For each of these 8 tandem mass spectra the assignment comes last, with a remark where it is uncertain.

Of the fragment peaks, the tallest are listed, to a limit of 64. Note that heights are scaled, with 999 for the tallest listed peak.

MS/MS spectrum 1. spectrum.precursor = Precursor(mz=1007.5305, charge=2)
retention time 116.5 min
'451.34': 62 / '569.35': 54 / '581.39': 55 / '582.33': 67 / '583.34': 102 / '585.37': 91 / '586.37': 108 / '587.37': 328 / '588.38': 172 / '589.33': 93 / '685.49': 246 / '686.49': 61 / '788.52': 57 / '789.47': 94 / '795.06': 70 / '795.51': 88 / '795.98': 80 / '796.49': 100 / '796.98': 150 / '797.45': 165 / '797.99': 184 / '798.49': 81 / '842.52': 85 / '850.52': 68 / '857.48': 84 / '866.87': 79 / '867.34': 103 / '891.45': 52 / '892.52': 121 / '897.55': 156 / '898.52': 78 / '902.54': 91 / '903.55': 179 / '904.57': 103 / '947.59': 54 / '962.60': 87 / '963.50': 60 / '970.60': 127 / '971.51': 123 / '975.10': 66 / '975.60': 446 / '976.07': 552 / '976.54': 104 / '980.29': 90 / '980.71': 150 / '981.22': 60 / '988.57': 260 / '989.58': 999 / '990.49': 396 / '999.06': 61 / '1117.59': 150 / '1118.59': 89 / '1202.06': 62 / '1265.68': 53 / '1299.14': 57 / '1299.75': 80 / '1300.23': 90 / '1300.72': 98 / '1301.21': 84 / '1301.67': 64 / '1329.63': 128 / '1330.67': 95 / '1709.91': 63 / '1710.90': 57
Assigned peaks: 451.34 = y1 +K(+304.21), 685.49 = y3 +YA, 897.55 = y5 +PN(+0.98), 581.39 = b2 +(+304.21)-EF, 857.48 = b4 +FE, 970.60 = b5 +I, 1117.59 = b6 +M(+15.99), 1329.63 = b8 +PN(+0.98), 686.49 = y3 isotope, 898.52 = y5 isotope, 1118.59 = b6 isotope, 1330.67 = b8 isotope
Call: (+304.21)-EFFEIM(+15.99)PN(+0.98)YAK(+304.21)
Chance of being right: 50%

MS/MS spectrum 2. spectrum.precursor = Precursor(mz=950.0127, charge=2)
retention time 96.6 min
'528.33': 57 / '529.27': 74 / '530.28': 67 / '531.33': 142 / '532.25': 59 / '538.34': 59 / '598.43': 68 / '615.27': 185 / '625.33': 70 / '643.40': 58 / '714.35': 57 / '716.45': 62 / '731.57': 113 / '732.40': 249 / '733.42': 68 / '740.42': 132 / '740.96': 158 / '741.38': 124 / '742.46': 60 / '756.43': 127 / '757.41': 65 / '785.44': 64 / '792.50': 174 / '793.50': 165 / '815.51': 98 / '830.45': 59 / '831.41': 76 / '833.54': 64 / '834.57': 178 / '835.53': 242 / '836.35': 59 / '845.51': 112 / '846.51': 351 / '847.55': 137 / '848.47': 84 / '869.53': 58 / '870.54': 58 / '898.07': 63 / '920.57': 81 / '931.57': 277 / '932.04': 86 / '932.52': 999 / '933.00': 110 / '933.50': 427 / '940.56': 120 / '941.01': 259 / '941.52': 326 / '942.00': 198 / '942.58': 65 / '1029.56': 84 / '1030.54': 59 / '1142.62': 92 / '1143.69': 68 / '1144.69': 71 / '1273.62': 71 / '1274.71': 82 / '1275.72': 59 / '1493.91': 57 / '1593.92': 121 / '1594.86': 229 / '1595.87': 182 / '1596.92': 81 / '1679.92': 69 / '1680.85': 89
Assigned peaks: 538.34 = y2 +SK(+304.21), 625.33 = y3 +S, 756.43 = y4 +M, 869.53 = y5 +I, 716.45 = b3 +(+304.21)-TFY, 830.45 = b4 +N, 1029.56 = b6 +QA, 1142.62 = b7 +I, 1273.62 = b8 +M, 757.41 = y4 isotope, 1030.54 = b6 isotope, 1143.69 = b7 isotope
Call: (+304.21)-TFYNQAIMSSK(+304.21) at M+1
Chance of being right: 35%
Competing matches: (+304.21)-TFYN(+0.98)QAIMSSK(+304.21) - 30%; (+304.21)-TFYNQ(+0.98)AIMSSK(+304.21) - 25%
Protein match: Methylcrotonoyl-CoA carboxylase beta chain, mitochondrial (MCCC2, Q9HCC0) | Protein's organism: Homo sapiens

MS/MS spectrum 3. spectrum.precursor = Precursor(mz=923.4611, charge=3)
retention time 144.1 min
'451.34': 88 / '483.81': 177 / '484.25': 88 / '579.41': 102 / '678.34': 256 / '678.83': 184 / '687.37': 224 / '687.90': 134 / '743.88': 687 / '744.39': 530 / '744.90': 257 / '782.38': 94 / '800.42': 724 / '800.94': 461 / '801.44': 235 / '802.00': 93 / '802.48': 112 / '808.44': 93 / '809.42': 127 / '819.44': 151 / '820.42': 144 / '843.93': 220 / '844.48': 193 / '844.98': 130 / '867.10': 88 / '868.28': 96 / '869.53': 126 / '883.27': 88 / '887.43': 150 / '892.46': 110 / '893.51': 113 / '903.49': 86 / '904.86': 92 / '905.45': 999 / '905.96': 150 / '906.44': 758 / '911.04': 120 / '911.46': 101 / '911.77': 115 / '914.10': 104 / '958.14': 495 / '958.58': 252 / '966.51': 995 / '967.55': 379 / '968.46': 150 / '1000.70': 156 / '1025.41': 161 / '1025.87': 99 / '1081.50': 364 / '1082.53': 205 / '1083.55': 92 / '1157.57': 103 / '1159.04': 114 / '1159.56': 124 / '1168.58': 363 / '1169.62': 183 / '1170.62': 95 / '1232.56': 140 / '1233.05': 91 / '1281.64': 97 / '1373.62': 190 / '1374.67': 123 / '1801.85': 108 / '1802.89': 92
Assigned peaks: 451.34 = y1 +K(+304.21), 782.38 = y4 +DDT, 869.53 = y5 +S, 966.51 = y6 +P, 483.81 = y6^2+, 1081.50 = y7 +D, 1168.58 = y8 +S, 1281.64 = y9 +L, 1157.57 = b7, 1373.62 = b9 +SE, 687.37 = b9^2+, 743.88 = b10^2+ +I, 800.42 = b11^2+ +L, 843.93 = b12^2+ +S, 1801.85 = b13 +D, 1159.04 = b18^2+, 678.34 = b9-H2O^2+, 892.46 = b13-H2O^2+, 887.43 = a5, 967.55 = y6 isotope, 1082.53 = y7 isotope, 1169.62 = y8 isotope, 1374.67 = b9 isotope, 1802.89 = b13 isotope
Call: (+304.21)-GYFNEELSEILSDPSDDTK(+304.21) at M+1
Chance of being right: 85%
Chemical formula: C107[13C]14H187N27[15N]2O44 | Protein match: Desmoplakin (DSP, P15924) | Protein's organism: Homo sapiens

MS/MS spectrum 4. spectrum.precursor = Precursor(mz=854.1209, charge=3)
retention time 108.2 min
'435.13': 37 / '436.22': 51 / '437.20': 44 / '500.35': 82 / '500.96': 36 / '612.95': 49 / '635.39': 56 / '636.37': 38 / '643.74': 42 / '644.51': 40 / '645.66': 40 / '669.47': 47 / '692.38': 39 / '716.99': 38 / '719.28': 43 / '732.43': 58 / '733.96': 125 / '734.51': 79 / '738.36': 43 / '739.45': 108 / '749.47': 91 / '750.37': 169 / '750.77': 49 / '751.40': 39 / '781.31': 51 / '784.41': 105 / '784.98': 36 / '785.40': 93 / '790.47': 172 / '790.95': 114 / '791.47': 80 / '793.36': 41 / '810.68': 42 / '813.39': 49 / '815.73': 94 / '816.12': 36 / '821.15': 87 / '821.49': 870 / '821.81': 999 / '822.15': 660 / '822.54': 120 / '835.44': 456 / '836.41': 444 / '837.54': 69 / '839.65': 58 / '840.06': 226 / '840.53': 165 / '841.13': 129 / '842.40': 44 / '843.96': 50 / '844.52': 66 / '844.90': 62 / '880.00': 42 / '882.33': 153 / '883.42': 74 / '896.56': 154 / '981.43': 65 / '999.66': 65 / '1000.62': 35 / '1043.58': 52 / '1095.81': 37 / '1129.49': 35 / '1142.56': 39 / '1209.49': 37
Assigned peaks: 882.33 = y7, 981.43 = y8 +V, 999.66 = b3 +(+304.21)-YK(+304.21)V, 500.35 = b3^2+, 733.96 = b7^2+, 790.47 = b8^2+ +I, 840.06 = b9^2+ +V, 784.41 = y7-H3PO4, 732.43 = y13-H3PO4^2+, 821.81 = prec-H3PO4^3+, 1000.62 = b3 isotope
Call: (+304.21)-YK(+304.21)VPQLEIVPNS(+79.97)AEER
Chance of being right: 90%
Chemical formula: C97[13C]14H183N28[15N]2O36P | Protein match: Alpha-S1-casein (CSN1S1, P02662) | Protein's organism: Bos taurus

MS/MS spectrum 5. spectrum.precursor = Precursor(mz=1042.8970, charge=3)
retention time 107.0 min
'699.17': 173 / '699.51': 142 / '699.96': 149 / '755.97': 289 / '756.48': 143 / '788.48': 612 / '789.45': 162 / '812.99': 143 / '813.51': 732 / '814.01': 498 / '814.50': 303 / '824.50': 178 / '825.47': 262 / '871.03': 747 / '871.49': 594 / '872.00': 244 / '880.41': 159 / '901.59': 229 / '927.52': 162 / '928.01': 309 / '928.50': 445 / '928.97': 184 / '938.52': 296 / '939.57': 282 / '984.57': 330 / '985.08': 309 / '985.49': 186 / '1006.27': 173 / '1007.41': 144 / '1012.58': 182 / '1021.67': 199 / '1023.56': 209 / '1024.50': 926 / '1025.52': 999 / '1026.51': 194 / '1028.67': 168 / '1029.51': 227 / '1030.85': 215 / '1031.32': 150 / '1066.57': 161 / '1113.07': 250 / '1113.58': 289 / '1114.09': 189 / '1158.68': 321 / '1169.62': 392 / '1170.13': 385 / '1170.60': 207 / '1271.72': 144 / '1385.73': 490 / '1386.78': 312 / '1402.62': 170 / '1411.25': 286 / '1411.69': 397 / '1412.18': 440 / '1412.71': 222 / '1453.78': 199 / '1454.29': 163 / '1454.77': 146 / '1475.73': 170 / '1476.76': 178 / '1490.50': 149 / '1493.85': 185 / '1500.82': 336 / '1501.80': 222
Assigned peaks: 788.48 = y4, 901.59 = y5 +I, 1029.51 = y6 +Q, 1158.68 = y7 +E, 1271.72 = y8 +I, 1031.32 = y15^2+, 824.50 = b2 +(+304.21)-SK(+304.21), 1066.57 = b4 +EL, 699.51 = b7^2+ +TTE, 755.97 = b8^2+ +I, 813.51 = b9^2+ +D, 871.03 = b10^2+ +N(+0.98), 928.50 = b11^2+ +N(+0.98), 985.08 = b12^2+ +I, 1113.58 = b14^2+ +EQ, 1170.13 = b15^2+ +I, 1012.58 = y6-NH3, 1493.85 = b8-NH3, 789.45 = y4 isotope
Call: (+304.21)-SK(+304.21)ELTTEIDN(+0.98)N(+0.98)IEQISSYK(+304.21)
Chance of being right: 80%
Competing matches: (+304.21)-SK(+304.21)ELTTEIDN(+0.98)NIEQISSYK(+304.21) at M+1 - 5%
The extra dalton could be deamidation or an isotope peak.
Protein match: Keratin, type I cytoskeletal 10 (KRT10, P13645) | Protein's organism: Homo sapiens

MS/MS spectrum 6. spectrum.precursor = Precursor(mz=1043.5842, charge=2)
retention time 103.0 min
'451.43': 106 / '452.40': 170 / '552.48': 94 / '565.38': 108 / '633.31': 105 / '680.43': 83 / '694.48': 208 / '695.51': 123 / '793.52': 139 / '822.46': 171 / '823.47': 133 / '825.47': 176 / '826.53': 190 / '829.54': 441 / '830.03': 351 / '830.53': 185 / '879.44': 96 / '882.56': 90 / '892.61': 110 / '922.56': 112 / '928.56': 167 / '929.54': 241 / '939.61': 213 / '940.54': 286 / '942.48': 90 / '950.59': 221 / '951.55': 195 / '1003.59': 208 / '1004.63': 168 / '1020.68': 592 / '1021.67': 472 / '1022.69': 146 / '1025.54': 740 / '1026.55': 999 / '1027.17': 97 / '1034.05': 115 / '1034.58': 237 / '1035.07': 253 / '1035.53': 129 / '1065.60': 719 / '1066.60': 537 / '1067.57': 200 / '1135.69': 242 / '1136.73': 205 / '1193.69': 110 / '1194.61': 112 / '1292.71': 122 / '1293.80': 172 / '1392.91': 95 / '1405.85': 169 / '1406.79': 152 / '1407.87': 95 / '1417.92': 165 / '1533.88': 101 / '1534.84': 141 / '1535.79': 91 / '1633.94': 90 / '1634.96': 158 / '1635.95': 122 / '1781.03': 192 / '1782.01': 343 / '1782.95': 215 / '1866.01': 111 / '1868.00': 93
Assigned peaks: 451.43 = y1 +K(+304.21), 552.48 = y2 +T, 680.43 = y3 +Q, 793.52 = y4 +L, 892.61 = y5 +V, 1021.67 = y6 +Q(+0.98), 1136.73 = y7 +N(+0.98), 1392.91 = y9 +QQ, 1634.96 = y11 +LE, 452.40 = b1 +(+304.21)-F, 565.38 = b2 +L, 694.48 = b3 +E, 822.46 = b4 +Q, 950.59 = b5 +Q, 1065.60 = b6 +N(+0.98), 1194.61 = b7 +Q(+0.98), 1293.80 = b8 +V, 1534.84 = b10 +LQ, 1635.95 = b11 +T, 922.56 = a5, 1034.58 = prec-H2O^2+, 695.51 = b3 isotope, 1022.69 = y6 isotope, 1066.60 = b6 isotope, 1535.79 = b10 isotope
Call: (+304.21)-FLEQQN(+0.98)Q(+0.98)VLQTK(+304.21)
Chance of being right: 30%
Competing matches: (+304.21)-FLEQQ(+0.98)N(+0.98)QVLQTK(+304.21) - 30%; (+304.21)-FLEQ(+0.98)QN(+0.98)QVLQTK(+304.21) - 30%
Too few site-determining ions to place the modification firmly.

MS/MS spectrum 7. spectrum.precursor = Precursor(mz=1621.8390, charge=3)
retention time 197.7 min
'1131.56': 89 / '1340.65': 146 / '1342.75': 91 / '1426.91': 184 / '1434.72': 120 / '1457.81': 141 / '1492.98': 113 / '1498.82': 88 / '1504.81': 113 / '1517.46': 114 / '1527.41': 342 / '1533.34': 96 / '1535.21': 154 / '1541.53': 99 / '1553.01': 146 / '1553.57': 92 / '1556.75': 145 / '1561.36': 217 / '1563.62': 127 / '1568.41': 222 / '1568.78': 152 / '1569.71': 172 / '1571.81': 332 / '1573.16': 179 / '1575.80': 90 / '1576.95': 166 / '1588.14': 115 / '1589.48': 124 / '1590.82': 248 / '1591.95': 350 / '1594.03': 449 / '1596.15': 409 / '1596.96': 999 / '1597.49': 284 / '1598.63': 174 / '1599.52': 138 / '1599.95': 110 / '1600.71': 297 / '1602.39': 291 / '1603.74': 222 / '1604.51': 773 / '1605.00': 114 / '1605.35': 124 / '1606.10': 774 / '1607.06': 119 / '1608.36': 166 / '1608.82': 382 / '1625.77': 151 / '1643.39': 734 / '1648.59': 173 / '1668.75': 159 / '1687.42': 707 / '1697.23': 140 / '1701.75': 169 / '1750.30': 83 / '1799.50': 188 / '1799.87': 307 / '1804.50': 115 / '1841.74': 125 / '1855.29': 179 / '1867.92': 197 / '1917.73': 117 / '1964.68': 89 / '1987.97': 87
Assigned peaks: 1569.71 = b10, 1553.01 = b25^2+, 1855.29 = b30^2+, 1964.68 = b32^2+ +AF
Call: (+304.21)-TRVM(+15.99)EYISRLDNYDALDIASIAVSSALYEEAFTVFHK(+304.21) at M+1
Chance of being right: 45%
Competing matches: (+304.21)-TRVM(+15.99)EYISRLDN(+0.98)YDALDIASIAVSSALYEEAFTVFHK(+304.21) - 5%
The extra dalton could be deamidation or an isotope peak.

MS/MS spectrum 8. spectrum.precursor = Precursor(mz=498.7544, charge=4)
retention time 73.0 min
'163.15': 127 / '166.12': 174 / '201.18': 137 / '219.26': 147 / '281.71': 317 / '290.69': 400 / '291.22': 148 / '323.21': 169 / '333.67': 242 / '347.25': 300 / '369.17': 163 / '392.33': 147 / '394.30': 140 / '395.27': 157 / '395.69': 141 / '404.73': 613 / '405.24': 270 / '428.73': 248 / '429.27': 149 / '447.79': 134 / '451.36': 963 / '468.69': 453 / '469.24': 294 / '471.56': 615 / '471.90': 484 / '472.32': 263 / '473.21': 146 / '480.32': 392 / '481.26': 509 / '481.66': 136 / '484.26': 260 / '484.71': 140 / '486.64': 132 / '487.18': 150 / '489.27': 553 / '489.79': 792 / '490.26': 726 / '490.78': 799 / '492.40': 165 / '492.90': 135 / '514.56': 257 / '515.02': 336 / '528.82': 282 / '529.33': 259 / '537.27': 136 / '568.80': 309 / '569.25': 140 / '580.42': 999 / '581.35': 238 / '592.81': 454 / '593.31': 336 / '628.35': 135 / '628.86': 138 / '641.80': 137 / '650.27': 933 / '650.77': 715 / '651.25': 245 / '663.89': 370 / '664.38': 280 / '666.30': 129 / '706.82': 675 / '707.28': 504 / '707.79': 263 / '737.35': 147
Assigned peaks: 451.36 = y1 +K(+304.21), 580.42 = y2 +E, 592.81 = y7^2+, 628.35 = y8^2+ +A, 663.89 = y9^2+ +A, 537.27 = b5, 666.30 = b6 +E, 333.67 = b6^2+, 737.35 = b7 +A, 369.17 = b7^2+, 404.73 = b8^2+ +A, 468.69 = b9^2+ +Q, 568.80 = b11^2+ +AE, 650.27 = b12^2+ +Y, 706.82 = b13^2+ +I, 581.35 = y2 isotope
Call: GHENVEAAQAEYIEK(+304.21)
Chance of being right: 99%
Chemical formula: C79[13C]7H134N23[15N]O30 | Protein match: Propionyl-CoA carboxylase beta chain, mitochondrial (PCCB, P05166) | Protein's organism: Homo sapiens

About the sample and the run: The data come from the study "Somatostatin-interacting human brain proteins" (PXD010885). The biological material was derived from Homo sapiens. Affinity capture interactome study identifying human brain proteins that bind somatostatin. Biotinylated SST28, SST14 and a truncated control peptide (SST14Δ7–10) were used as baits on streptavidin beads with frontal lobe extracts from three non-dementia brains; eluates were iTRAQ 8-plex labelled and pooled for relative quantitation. Enzymatic digestion was performed using trypsin. Instrument: Orbitrap Fusion ETD; fragmentation: CID. Fragment tolerance: 0.5 m/z.